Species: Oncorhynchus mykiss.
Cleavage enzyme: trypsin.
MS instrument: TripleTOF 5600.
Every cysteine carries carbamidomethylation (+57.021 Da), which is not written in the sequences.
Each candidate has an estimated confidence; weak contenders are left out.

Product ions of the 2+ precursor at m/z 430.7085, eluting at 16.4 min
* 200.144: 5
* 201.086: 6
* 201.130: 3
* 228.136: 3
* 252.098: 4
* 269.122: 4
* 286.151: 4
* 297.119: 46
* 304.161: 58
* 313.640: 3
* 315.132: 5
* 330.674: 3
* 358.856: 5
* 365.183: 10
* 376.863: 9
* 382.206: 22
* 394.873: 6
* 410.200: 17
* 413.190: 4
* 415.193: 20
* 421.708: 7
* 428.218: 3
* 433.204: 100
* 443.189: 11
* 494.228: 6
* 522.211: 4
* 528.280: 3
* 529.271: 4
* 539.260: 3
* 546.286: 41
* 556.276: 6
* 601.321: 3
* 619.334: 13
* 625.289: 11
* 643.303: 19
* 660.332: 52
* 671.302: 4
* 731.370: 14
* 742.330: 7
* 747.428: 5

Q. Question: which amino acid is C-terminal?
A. It is arginine (R).

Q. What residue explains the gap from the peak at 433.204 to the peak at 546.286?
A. It works out to 113.082, which fits leucine or isoleucine (L/I) (residue mass 113.084).

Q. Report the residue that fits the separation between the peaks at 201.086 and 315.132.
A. Gap: 114.046 | Match: asparagine (N) | Residue mass: 114.043

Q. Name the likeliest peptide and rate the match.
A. EANLEER
Confidence: very strong
Also possible: none in contention

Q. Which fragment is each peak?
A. 304.161 [y2] | 433.204 [y3] | 546.286 [y4] | 660.332 [y5] | 330.674 [y5^2] | 731.370 [y6] | 201.086 [b2] | 315.132 [b3] | 428.218 [b4] | 286.151 [y2-H2O] | 415.193 [y3-H2O] | 528.280 [y4-H2O] | 529.271 [y4-NH3] | 643.303 [y5-NH3] | 297.119 [b3-H2O] | 410.200 [b4-H2O] | 421.708 [p-H2O^2] | 228.136 [NL internal]